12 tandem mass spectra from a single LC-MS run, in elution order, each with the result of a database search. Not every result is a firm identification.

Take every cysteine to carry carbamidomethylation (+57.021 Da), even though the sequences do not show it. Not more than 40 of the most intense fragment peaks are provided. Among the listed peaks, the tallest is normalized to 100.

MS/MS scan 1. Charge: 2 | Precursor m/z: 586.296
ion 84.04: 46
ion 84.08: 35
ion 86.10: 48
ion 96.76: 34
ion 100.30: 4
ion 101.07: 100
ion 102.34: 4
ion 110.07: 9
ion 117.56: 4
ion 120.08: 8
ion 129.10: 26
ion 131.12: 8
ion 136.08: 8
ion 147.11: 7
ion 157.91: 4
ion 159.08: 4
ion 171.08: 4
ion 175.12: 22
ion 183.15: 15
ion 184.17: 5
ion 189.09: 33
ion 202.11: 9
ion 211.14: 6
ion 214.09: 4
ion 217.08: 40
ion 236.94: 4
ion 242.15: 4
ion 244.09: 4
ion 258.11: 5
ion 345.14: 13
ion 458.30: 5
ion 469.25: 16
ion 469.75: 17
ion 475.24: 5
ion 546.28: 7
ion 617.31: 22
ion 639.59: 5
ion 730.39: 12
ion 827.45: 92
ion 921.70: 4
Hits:
1. SEQPIAAYHR (prob. 0.99)
Elemental formula: C51H78N16O16
Share of listed intensity explained: 71%
Source protein: serine--tRNA ligase (TRIADDRAFT_25588, B3RWV6)
Specificity: one end was not made by the enzyme
Explained peaks: imm. Q (101.07) | y7+ (827.45) | imm. L/I (86.10) | imm. E-H2O (84.04) | b2+ (217.08) | a2+ (189.09) | y1+ (175.12) | y5+ (617.31) | y8-NH3++ (469.75) | internal PI-CO (183.15) | b3+ (345.14) | y6+ (730.39) | imm. H (110.07) | imm. Y (136.08) | y4+ (546.28) | internal PI (211.14) | y3+ (475.24) | internal EQ (258.11)

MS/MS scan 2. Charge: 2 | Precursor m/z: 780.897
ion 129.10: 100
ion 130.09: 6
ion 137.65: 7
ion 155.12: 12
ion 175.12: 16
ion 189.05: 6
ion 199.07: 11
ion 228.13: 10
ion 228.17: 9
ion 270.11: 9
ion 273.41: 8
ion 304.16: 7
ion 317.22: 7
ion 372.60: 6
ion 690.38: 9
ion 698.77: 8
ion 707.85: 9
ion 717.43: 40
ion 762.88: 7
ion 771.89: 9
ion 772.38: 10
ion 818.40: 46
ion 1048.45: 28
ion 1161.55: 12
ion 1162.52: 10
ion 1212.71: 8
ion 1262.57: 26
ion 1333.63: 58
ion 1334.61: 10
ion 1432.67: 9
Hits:
1. KVATLDN(deam)GLNTEER (prob. 0.98)
Elemental formula: C64H109N19O26
Share of listed intensity explained: 43%
Source protein: 14-3-3 protein epsilon (TRIADDRAFT_63383, B3S6H3)
Explained peaks: y12+ (1333.63) | y7+ (818.40) | y9+ (1048.45) | y1+ (175.12) | y10+ (1161.55) | precursor-NH3++ (772.38) | internal LN (228.13) | y13-H2O++ (707.85) | precursor-H2O++ (771.89) | y13+ (1432.67) | b2+ (228.17) | y2+ (304.16)

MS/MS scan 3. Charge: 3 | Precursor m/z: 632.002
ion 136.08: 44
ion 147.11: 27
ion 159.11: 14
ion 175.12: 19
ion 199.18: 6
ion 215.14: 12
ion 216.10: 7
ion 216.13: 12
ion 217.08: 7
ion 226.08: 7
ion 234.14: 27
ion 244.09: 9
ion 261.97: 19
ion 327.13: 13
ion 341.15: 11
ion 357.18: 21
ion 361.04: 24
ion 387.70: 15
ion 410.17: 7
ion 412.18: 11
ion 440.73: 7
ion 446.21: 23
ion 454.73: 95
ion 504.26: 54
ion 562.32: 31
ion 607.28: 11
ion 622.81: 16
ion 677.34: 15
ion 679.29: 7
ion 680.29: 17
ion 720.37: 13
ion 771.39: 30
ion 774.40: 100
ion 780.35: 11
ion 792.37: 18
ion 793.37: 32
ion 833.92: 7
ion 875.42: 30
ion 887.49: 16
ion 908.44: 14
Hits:
1. KVEEEGVHVIPN(deam)NTISK (prob. 0.85)
2. KVEEEGVHVIPNN(deam)TISK (prob. 0.15)
The doubt is over which residue is modified.
Elemental formula: C82H136N22O29
Share of listed intensity explained: 58%
Source protein: Uncharacterized protein (TRIADDRAFT_33763, B3SD55)
Explained peaks for the leading candidate: y7+ (774.40) | b8++ (454.73) | b9++ (504.26) | y5+ (562.32) | b7+ (771.39) | y2+ (234.14) | y1+ (147.11) | b8-NH3++ (446.21) | y8+ (887.49) | y7++ (387.70) | y6+ (677.34) | b8+ (908.44) | internal PN(deam)N (327.13) | y2-H2O+ (216.13) | internal TI (215.14) | y15++ (833.92) | internal NT (216.10)

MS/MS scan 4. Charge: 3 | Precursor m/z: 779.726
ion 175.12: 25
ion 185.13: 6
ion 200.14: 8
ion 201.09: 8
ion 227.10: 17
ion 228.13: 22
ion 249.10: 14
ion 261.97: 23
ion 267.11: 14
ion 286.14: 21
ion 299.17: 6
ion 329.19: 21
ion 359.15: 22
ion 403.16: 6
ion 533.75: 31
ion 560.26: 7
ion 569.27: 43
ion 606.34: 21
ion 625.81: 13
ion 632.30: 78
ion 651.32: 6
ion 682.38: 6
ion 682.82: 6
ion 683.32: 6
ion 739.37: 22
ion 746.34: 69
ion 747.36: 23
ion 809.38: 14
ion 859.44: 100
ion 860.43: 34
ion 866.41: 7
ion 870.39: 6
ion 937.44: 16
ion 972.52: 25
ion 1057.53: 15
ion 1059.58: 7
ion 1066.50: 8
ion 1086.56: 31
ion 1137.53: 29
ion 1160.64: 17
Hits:
1. NSIAHQSAGAEALNILNPSASDR isolated at M+1 (prob. 0.98)
Elemental formula: C96H158N32O36
Share of listed intensity explained: 69%
Source protein: N-alpha-acetyltransferase 15, NatA auxiliary subunit (TRIADDRAFT_25871, B3RYH3)
Explained peaks: y8+ (859.44) | y6+ (632.30) | y7+ (746.34) | b12++ (569.27) | y10+ (1086.56) | b11++ (533.75) | b12+ (1137.53) | y9+ (972.52) | y1+ (175.12) | internal LN (228.13) | b15++ (739.37) | b10+ (937.44) | b8+ (809.38) | b13++ (625.81) | b11+ (1066.50) | internal LN-CO (200.14) | internal AE (201.09) | b12-H2O++ (560.26) | b9+ (866.41) | b14++ isotope (683.32) | internal ALN (299.17) | b6+ (651.32) | b14++ (682.82) | internal IA (185.13)

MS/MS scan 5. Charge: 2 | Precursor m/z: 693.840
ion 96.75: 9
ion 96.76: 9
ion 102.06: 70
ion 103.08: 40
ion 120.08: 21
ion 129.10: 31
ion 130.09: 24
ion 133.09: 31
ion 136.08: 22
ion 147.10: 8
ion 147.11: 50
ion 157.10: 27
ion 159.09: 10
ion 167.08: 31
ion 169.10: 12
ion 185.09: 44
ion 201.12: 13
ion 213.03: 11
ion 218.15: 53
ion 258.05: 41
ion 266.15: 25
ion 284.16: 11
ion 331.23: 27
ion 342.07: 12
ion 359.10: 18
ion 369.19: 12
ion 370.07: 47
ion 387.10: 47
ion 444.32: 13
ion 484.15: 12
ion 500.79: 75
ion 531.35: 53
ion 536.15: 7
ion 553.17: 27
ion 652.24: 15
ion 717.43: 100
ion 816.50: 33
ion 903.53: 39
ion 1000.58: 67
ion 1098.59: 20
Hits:
1. CN(-nh3)EPSVWSLLAK (prob. 0.75)
2. other (prob. 0.25)
Explained peaks: y6+ (717.43) | y9++ (500.79) | imm. E (102.06) | y9+ (1000.58) | y2+ (218.15) | y5+ (531.35) | y1+ (147.11) | b3-NH3+ (370.07) | b3+ (387.10) | internal PS (185.09) | b2+ (258.05) | y8+ (903.53) | y7+ (816.50) | y1-H2O+ (129.10) | internal PS-H2O (167.08) | b5-H2O+ (553.17) | internal PS-CO (157.10) | y3+ (331.23) | internal PSV-H2O (266.15) | y1-NH3+ (130.09) | a3+ (359.10) | b6-H2O+ (652.24) | y4+ (444.32) | y2-NH3+ (201.12) | b4+ (484.15) | internal PSV (284.16) | imm. W (159.09)

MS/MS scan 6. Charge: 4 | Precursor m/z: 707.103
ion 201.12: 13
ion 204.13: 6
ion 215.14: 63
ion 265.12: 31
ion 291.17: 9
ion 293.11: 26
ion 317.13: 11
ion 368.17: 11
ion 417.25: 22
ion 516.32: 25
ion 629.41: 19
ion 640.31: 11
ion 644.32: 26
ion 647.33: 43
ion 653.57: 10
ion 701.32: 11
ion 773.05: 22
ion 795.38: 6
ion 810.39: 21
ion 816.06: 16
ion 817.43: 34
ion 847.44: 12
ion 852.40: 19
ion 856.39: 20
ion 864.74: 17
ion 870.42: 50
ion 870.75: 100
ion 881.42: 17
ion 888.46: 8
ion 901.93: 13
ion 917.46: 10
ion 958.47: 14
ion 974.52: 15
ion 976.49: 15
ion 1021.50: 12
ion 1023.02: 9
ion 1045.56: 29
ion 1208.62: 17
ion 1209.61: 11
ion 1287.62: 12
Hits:
1. TLYESADKLVDENHYATEDIVNRK isolated at M+2 (prob. 0.99)
Elemental formula: C122H191N33O44
Share of listed intensity explained: 51%
Source protein: SH3 domain-containing protein (TRIADDRAFT_59818, B3S6I6)
Explained peaks: y22+++ isotope (870.75) | b2+ (215.14) | y22+++ (870.42) | y9+ (1045.56) | y4+ (516.32) | y20+++ (773.05) | y3+ (417.25) | y5+ (629.41) | y14++ (852.40) | y10+ (1208.62) | y21+++ (816.06) | y8+ (974.52) | y16++ (958.47) | y15++ (901.93)

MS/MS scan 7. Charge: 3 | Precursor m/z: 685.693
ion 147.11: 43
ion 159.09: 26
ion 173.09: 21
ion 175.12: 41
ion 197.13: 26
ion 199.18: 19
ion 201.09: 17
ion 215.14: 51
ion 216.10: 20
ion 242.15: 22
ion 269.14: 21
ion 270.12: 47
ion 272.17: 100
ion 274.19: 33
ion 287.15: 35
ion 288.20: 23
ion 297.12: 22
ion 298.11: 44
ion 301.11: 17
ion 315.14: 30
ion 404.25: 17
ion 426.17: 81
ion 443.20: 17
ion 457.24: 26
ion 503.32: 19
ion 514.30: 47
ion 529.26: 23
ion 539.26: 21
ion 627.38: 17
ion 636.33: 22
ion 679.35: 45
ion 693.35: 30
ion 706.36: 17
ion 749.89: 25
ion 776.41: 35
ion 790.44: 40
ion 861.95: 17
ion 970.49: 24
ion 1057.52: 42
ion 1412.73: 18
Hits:
1. QWQLLNTLSGHSADVTGVK isolated at M+1 (prob. 0.99)
Elemental formula: C90H144N26O29
Share of listed intensity explained: 58%
Source protein: Pre-mRNA-processing factor 19 (TRIADDRAFT_64168, B3S516)
Explained peaks: b3-NH3+ (426.17) | internal TL (215.14) | precursor-H2O+++ (679.35) | b2-NH3+ (298.11) | y1+ (147.11) | y11+ (1057.52) | a2+ (287.15) | y8+ (776.41) | y14++ (693.35) | b2+ (315.14) | y9++ (457.24) | imm. W (159.09) | internal TL-H2O (197.13) | y15++ (749.89) | y10+ (970.49) | internal QL (242.15) | y13++ (636.33) | b4-NH3+ (539.26) | internal NT (216.10) | y5+ (503.32) | y17-NH3++ (861.95) | y4+ (404.25) | b3+ (443.20)

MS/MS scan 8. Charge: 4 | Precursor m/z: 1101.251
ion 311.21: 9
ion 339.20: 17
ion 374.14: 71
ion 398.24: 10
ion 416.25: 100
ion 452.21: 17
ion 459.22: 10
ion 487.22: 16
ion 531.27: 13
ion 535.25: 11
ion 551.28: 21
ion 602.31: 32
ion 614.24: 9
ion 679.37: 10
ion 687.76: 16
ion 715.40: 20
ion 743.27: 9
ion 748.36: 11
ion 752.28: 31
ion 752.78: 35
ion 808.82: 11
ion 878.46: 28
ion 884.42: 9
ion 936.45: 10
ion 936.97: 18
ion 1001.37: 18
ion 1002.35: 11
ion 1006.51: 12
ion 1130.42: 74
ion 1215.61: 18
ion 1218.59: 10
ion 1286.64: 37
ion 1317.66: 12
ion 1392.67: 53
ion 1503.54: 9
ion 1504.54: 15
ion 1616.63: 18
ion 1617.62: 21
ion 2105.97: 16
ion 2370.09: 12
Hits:
1. KPDDWDEDEPM(ox)EIPDPAAVKPESWLDDEQQYIADPTAK isolated at M+2 (prob. 0.90)
Elemental formula: C193H283N45O71S
Share of listed intensity explained: 83%
Source protein: Calnexin (TRIADDRAFT_50321, B3RYH9)
Explained peaks: y4+ (416.25) | b9+ (1130.42) | internal EPM(ox) (374.14) | y25++ (1392.67) | y23++ (1286.64) | b12++ isotope (752.78) | y6+ (602.31) | b12++ (752.28) | y8+ (878.46) | b13+ isotope (1617.62) | internal PDPAAV (551.28) | y7+ (715.40) | b8+ (1001.37) | b13+ (1616.63) | internal PDPAA (452.21) | internal PAAV (339.20) | internal PM(ox)EI (487.22) | b11++ (687.76) | y18+ (2105.97) | b12+ isotope (1504.54) | y5+ (531.27) | y9+ (1006.51) | b13++ (808.82) | y4-H2O+ (398.24) | b12+ (1503.54) | b12-H2O++ (743.27) | b10++ (614.24)

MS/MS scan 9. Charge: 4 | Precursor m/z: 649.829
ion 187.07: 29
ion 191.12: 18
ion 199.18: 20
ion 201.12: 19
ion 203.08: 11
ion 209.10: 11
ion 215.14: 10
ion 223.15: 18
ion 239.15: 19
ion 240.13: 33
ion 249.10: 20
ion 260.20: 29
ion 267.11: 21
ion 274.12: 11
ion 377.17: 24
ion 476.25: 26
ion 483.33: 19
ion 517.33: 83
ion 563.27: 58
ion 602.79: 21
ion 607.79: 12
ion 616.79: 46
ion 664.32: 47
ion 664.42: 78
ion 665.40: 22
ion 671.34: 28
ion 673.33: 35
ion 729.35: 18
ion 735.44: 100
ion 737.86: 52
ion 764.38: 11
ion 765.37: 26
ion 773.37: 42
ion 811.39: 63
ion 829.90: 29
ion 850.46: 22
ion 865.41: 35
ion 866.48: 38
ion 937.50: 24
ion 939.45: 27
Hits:
1. KQLLDDGKADWAMGEAMAFGSLLK isolated at M+1 (prob. 0.90)
Elemental formula: C115H183N29O35S2
Share of listed intensity explained: 42%
Source protein: 2-oxoglutarate dehydrogenase, mitochondrial (TRIADDRAFT_23841, B3RW26)
Explained peaks: y7+ (735.44) | y5+ (517.33) | y8+ (866.48) | b16++ (865.41) | b2-NH3+ (240.13) | y2+ (260.20) | internal AD (187.07) | b15++ (829.90) | b12++ (671.34) | b14++ (765.37) | y9+ (937.50) | b4+ (483.33) | internal SL (201.12) | b2-H2O+ (239.15) | internal AMA (274.12) | internal AM (203.08)

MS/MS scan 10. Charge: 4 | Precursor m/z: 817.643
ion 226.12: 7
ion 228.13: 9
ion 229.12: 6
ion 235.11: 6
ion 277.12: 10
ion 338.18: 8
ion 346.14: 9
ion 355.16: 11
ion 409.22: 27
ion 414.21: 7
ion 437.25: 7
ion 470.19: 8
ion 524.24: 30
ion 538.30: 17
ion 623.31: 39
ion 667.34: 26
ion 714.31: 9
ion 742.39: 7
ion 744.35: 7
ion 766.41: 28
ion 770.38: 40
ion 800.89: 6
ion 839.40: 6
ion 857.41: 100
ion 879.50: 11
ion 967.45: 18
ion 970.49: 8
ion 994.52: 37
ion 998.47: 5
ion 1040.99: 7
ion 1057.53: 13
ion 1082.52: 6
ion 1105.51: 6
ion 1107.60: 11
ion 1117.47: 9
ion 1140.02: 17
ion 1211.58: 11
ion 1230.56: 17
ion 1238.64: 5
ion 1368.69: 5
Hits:
1. DVGEQTSREDLKEIFGEFESISFVDFSR isolated at M+1 (prob. 0.90)
Elemental formula: C144H216N36O51
Share of listed intensity explained: 60%
Source protein: Lupus La protein (TRIADDRAFT_54211, B3RRE9)
Explained peaks: y7+ (857.41) | y6+ (770.38) | y5+ (623.31) | y4+ (524.24) | y3+ (409.22) | b17++ (967.45) | b11+ (1230.56) | b20-H2O++ (1140.02) | y9+ (1057.53) | internal EF (277.12) | b10+ (1117.47) | y8+ (970.49) | b13++ (744.35) | b18++ (1040.99) | y7-H2O+ (839.40) | b19++ (1105.51) | internal SF (235.11) | internal DL (229.12) | b14++ (800.89)

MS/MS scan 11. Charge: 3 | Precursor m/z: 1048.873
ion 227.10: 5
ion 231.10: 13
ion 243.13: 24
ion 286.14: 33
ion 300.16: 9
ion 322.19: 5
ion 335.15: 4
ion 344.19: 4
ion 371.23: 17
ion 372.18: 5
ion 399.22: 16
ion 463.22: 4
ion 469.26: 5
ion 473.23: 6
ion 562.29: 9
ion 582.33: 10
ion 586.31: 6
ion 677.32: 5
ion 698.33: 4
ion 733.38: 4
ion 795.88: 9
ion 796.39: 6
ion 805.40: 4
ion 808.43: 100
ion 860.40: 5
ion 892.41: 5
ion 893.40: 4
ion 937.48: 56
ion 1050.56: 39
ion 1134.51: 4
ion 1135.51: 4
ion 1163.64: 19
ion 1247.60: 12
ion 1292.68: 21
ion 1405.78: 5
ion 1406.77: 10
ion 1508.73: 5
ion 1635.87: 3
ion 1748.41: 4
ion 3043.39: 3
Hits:
1. VDAIYDSQNQLFLTEIELLEPELFFR isolated at M+2 (prob. 0.99)
Elemental formula: C146H220N32O45
Share of listed intensity explained: 87%
Source protein: ATP-grasp domain-containing protein (TRIADDRAFT_53893, B3RMC0)
Explained peaks: y6+ (808.43) | y7+ (937.48) | y8+ (1050.56) | b3+ (286.14) | internal EI (243.13) | y10+ (1292.68) | y9+ (1163.64) | a4+ (371.23) | b4+ (399.22) | internal TE (231.10) | b11+ (1247.60) | y4+ (582.33) | y11+ isotope (1406.77) | internal DAI (300.16) | b5+ (562.29) | internal EP (227.10) | y2+ (322.19) | y11+ (1405.78) | b8+ (892.41) | y3+ (469.26) | b6+ (677.32) | internal EIE (372.18) | internal DAIY (463.22) | b10+ isotope (1135.51) | b10+ (1134.51) | y13+ (1635.87)

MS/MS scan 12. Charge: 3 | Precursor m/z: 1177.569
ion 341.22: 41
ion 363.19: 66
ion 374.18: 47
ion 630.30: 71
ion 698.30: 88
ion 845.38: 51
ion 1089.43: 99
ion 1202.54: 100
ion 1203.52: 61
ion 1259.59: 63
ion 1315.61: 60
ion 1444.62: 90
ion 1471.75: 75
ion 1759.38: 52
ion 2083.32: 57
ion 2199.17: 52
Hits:
1. ADVVEDKEMIELVQLEMLEILDEFGYDSEK isolated at M+1 (prob. 0.90)
Elemental formula: C155H245N33O56S2
Share of listed intensity explained: 79%
Source protein: Elongation factor Tu (TRIADDRAFT_59049, B3S4D8)
Explained peaks: y10+ (1202.54) | y9+ (1089.43) | y12+ (1444.62) | y6+ (698.30) | b13+ (1471.75) | b11++ (630.30) | y3+ (363.19) | b11+ (1259.59) | y11+ (1315.61) | y7+ (845.38) | internal EMI (374.18) | internal LVQ (341.22)

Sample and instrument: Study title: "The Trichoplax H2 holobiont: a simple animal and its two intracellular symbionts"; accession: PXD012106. The material is from Trichoplax sp. H2. The sample: material: whole animals. The protease used was trypsin. The measurements used Q Exactive as the mass spectrometer and HCD for fragmentation.